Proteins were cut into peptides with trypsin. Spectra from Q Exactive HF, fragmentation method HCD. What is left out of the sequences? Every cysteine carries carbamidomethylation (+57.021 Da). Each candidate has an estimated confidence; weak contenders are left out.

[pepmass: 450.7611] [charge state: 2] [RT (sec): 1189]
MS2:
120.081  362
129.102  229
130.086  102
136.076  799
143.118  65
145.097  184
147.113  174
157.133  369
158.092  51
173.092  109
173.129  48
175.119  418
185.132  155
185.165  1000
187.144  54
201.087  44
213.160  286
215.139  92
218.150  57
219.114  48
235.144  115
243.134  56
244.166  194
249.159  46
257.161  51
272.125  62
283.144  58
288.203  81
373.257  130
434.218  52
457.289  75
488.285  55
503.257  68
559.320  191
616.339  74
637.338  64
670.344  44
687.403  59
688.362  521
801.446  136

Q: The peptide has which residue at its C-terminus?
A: Arginine (R)

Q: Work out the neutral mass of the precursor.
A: Using (m/z − 1.00728) × 2, the mass is 899.508 Da.

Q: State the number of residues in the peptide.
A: The peptide has 8 residues.

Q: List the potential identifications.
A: VLEADVVR
Reliability: secure
Not ruled out: none found

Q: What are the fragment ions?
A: {"y1": 175.119, "y3": 373.257, "y4": 488.285, "y5": 559.320, "y6": 688.362, "y7": 801.446, "b2": 213.160, "y1-NH3": 158.092, "y2-NH3": 257.161, "a2": 185.165, "int EA-CO": 173.092, "int EA": 201.087, "int LE-CO": 215.139, "int LE": 243.134}

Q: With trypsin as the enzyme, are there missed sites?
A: No missed cleavages.

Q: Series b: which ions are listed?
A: b2.

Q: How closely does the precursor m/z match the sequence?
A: The theoretical value, m/z 450.7611, yields a relative error of 0.0 ppm.